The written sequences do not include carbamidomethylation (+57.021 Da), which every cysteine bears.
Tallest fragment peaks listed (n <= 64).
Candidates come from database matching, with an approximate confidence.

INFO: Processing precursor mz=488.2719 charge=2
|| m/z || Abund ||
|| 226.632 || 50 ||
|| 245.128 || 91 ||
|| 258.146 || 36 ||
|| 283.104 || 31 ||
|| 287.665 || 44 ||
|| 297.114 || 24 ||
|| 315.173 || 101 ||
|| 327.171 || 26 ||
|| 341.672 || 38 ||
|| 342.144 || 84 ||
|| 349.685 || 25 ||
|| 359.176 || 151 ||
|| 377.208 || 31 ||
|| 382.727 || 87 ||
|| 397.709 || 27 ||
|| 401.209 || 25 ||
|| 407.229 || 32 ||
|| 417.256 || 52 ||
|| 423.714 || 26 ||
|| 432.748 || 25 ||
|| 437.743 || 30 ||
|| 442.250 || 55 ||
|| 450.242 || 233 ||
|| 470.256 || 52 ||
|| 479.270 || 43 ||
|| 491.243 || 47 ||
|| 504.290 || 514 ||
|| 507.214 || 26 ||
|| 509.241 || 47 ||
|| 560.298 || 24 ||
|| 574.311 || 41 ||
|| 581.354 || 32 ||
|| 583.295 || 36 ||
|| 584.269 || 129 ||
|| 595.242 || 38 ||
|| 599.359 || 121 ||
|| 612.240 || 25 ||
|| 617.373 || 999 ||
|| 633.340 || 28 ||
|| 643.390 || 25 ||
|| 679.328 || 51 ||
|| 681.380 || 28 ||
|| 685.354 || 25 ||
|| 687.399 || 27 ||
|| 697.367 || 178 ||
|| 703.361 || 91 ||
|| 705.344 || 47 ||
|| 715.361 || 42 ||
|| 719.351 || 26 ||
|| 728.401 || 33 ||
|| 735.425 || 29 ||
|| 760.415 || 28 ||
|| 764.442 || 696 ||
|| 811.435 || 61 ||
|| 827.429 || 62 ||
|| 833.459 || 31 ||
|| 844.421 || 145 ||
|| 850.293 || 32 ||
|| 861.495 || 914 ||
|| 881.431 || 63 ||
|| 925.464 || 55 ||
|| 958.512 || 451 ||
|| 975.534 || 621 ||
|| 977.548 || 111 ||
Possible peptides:
* NPFLSNKR - firm, 99%
PTMs: none
Molecular formula: C43H70N14O12
Theoretical neutral mass: 974.5298 Da
Mass error: -0.5 ppm
Protein: Uncharacterized membrane protein, YccA/Bax inhibitor family (SAMN05444388_101718, A0A1M5H6U9)
Position in protein: 7-14
Organism: Flavobacterium johnsoniae
Fragment ions: [(245.13, "internal PF"), (342.14, "b3-NH3"), (359.18, "b3"), (382.73, "y6++"), (417.26, "y3"), (479.27, "prec-H2O++"), (504.29, "y4"), (599.36, "y5-H2O"), (617.37, "y5"), (764.44, "y6"), (861.50, "y7"), (975.53, "prec")]

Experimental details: The origin of the sample is Flavobacterium johnsoniae. Proteolysis: trypsin. Mass spectrometer used: timsTOF Pro.